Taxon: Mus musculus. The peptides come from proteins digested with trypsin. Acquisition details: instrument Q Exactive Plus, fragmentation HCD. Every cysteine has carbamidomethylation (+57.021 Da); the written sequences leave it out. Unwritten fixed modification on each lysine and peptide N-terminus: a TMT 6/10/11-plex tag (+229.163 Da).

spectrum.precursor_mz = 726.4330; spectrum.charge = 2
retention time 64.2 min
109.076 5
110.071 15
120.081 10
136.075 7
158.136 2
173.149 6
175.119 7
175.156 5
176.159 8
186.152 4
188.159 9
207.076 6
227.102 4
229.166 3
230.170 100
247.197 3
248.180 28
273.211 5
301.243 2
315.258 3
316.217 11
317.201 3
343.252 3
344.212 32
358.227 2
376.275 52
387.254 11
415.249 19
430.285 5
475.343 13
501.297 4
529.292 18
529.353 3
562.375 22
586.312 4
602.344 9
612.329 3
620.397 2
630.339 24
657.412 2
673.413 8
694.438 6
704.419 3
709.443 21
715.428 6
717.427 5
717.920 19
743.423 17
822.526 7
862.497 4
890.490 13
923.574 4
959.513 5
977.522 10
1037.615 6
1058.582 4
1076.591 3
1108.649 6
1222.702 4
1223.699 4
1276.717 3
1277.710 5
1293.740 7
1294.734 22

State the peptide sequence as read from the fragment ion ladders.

From precursor m/z 726.4330 and charge 2+, the neutral mass comes to 1450.851 Da.

From a start of water plus a proton (19.018), the y ions read from the C-terminal end:
y1 376.275: +357.257 = K(+229.16)
y2 475.343: +99.068 = V
y3 562.375: +87.032 = S
y4 709.443: +147.068 = F
y5 822.526: +113.083 = L/I
y6 923.574: +101.048 = T
y7 1037.615: +114.041 = N
y8 1108.649: +71.034 = A
MH+ minus the last y ion: 343.21 = N with the terminal +229.16

b series from the N-terminal end, starting value H+ (1.007):
b1 344.212: +343.205 = N with the terminal +229.16
b2 415.249: +71.037 = A
b3 529.292: +114.043 = N
b4 630.339: +101.047 = T
b5 743.423: +113.084 = L/I
b6 890.490: +147.067 = F
b7 977.522: +87.032 = S
b8 1076.591: +99.069 = V
From the last b ion up to MH+ less water: 357.26 = K(+229.16)

Peptide: NANTLFSVK | calculated mass: 1450.855 Da. The masses do not tell L from I, so that choice is not read from the ladders.

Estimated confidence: very high, 99%
Identified fragments:
120.081	immonium F
230.170	intact tag
316.217	a1
344.212	b1
376.275	y1
387.254	a2
415.249	b2
475.343	y2
501.297	a3
529.292	b3
562.375	y3
602.344	a4
612.329	b4-H2O
630.339	b4
709.443	y4
715.428	a5
717.427	precursor-H2O(2+)
717.920	precursor-NH3(2+)
743.423	b5
822.526	y5
862.497	a6
890.490	b6
923.574	y6
959.513	b7-H2O
977.522	b7
1037.615	y7
1058.582	b8-H2O
1076.591	b8
1108.649	y8